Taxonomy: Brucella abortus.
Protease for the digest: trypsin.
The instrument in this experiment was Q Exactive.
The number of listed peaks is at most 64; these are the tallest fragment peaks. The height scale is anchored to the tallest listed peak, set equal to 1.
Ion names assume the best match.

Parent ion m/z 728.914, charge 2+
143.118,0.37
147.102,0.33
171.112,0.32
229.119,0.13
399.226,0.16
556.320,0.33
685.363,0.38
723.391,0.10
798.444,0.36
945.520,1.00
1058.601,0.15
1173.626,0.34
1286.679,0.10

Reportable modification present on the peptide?
Modifications to report: none.

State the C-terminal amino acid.
Arginine, i.e. R.

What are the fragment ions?
* 143.118 = a2
* 171.112 = b2
* 229.119 = internal-LD
* 399.226 = b4
* 556.320 = y5
* 685.363 = y6
* 798.444 = y7
* 945.520 = y8
* 1058.601 = y9
* 1173.626 = y10

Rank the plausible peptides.
GILDIFIEGNPIR
Match confidence: confident